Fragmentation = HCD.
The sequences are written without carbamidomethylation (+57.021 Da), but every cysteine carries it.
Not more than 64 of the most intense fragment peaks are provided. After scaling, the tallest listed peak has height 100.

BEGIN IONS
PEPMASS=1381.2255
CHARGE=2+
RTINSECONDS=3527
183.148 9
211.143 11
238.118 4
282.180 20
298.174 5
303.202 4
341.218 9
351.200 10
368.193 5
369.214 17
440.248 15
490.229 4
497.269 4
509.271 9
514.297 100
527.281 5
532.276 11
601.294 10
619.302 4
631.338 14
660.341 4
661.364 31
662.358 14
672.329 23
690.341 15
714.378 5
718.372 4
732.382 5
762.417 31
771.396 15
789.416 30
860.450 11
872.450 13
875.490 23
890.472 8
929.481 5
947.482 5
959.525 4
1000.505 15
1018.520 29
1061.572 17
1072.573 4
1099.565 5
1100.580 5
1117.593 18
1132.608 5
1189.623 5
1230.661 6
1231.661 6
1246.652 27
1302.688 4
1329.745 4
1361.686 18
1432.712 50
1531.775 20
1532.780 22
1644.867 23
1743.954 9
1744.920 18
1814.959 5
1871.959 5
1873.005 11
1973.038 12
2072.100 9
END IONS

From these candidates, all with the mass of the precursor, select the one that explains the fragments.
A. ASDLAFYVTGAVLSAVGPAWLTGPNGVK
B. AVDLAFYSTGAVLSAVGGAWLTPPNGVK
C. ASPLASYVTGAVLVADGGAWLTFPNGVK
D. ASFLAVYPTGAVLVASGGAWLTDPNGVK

C, which is ASPLASYVTGAVLVADGGAWLTFPNGVK. How many b and y ions match? 2 for A, 2 for B, 28 for C and 3 for D.

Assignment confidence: high, 99%
Fragment matches: internal PL-CO (183.15), internal PL (211.14), b3-H2O (238.12), internal PLA (282.18), internal SPL (298.17), y3 (303.20), a4 (341.22), b4-H2O (351.20), internal PNGV (368.19), b4 (369.21), b5 (440.25), y5-NH3 (497.27), b6-H2O (509.27), y5 (514.30), b6 (527.28), internal PLASY (532.28), internal PLASYV (631.34), y6 (661.36), b7-H2O (672.33), b7 (690.34), y7 (762.42), b8-H2O (771.40), b8 (789.42), b9-H2O (872.45), y8 (875.49), b9 (890.47), b10-H2O (929.48), b10 (947.48), b11-H2O (1000.51), b11 (1018.52), y9 (1061.57), b12-H2O (1099.57), b12 (1117.59), y10 (1132.61), y11 (1189.62), b13 (1230.66), b13 13C (1231.66), y12 (1246.65), b14 (1329.75), y13 (1361.69), y14 (1432.71), y15 (1531.78), y15 13C (1532.78), y16 (1644.87), y17 (1743.95), y18 (1814.96), y20 (1973.04), y21 (2072.10)